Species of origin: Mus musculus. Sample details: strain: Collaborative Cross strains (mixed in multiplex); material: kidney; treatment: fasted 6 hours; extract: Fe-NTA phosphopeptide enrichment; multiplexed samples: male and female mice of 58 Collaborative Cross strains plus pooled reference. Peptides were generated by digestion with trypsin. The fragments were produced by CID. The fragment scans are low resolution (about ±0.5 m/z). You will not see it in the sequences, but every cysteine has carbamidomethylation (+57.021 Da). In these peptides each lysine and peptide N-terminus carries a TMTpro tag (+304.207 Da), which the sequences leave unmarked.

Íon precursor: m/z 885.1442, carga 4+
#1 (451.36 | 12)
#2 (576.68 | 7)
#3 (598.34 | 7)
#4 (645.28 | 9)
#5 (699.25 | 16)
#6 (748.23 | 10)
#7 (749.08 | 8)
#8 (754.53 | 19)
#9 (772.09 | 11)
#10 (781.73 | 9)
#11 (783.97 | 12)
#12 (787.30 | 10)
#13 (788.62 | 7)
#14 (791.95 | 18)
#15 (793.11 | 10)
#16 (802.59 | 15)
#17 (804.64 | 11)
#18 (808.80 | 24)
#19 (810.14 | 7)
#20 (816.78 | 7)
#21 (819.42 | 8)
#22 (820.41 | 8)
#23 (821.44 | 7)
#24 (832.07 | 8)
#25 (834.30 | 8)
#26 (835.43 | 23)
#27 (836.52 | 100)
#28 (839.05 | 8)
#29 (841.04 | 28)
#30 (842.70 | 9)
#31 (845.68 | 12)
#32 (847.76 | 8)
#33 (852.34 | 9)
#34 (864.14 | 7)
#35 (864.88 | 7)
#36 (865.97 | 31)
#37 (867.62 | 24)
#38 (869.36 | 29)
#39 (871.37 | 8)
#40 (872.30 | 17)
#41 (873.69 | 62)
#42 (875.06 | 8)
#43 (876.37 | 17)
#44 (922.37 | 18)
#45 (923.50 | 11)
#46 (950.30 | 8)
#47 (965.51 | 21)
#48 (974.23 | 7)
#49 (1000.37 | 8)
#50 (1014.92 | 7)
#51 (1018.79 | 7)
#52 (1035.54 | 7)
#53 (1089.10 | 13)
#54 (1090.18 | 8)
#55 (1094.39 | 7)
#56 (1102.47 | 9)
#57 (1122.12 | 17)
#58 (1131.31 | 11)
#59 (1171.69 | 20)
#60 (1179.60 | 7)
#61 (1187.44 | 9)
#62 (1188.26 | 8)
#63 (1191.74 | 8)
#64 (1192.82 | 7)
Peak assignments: 645.28 y5, 922.37 y7, 1035.54 y8, 598.34 y9^2, 1094.39 b17-H3PO4^2, 923.50 y7 isotope
Proposed peptides:
* MTEEEVEMLVAGHEDS[Phospho]NGCINYEELVR (0.85)
PTMs: phosphorylation on S16
Molecular formula: C138[13C]7H231N36[15N]2O56PS3
Calculated monoisotopic mass: 3536.5471 Da
Precursor mass error: +0.2 ppm
Cleavages seen: 4 of 26
Measured neutral mass: 3536.548 Da
Residues the ladder does not order: M1-G18, N21-Y22, E23-R27